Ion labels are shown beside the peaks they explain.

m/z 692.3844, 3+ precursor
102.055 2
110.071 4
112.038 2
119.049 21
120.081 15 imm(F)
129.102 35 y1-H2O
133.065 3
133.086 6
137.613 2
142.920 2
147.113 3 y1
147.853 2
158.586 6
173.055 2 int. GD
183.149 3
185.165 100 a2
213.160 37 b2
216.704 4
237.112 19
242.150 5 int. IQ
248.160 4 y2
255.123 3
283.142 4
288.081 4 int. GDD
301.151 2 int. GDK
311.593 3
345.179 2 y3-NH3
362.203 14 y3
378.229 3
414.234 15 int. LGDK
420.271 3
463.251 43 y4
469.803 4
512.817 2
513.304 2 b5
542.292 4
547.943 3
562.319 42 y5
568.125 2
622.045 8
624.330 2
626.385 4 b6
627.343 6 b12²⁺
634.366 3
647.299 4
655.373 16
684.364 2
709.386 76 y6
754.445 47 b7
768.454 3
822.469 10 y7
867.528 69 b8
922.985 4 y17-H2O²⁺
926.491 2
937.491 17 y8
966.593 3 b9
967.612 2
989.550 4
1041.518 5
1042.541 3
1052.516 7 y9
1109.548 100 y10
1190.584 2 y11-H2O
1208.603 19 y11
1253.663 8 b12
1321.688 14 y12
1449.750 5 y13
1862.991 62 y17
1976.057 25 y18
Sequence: VLGDKIQLVGDDLFVTNTK
Est. probability: 0.99
Modified residues: none | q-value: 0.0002 | Species: Escherichia coli | Measured neutral mass: 2074.131 Da | Order not shown by the fragments: G3-K5

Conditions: This one is from Escherichia coli. Conditions of this sample: strain: chi1488 (minicell-producing); material: minicells (cell poles); extract: anti-GFP pull-down of MS2-GFP-bound RNA, on-bead tryptic digest. Cleaved with trypsin. MS instrument: Q Exactive Plus. Fragments with a clear isotope pattern were recalculated as singly charged ions.